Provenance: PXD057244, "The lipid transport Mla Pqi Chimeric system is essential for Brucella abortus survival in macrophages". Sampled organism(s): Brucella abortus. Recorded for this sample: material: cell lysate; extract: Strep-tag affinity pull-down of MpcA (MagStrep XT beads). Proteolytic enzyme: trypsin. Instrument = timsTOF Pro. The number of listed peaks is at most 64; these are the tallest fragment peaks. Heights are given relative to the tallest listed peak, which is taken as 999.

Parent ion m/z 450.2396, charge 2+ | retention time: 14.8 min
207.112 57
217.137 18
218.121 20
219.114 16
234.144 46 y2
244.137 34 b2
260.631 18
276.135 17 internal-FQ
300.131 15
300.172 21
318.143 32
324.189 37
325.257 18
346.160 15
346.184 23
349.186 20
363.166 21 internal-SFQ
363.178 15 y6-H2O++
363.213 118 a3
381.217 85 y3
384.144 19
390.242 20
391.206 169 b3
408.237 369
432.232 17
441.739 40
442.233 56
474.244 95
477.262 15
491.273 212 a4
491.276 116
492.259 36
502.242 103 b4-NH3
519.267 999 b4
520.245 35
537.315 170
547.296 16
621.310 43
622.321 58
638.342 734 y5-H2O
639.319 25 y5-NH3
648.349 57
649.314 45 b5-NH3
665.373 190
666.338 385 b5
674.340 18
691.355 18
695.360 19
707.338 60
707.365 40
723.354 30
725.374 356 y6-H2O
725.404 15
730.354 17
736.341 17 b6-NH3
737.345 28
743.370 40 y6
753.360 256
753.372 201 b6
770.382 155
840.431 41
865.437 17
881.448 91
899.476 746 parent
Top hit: RSFQFSK
Reliability: 98%
Could also be: none
Modified residues: none
Formula: C41H62N12O11
Theoretical neutral mass: 898.4661 Da
Error: -1.6 ppm
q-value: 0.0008
Protein: Small ribosomal subunit protein uS9 (rpsI, Q57DW2)
Protein positions: 151-157
Order taken from the database: none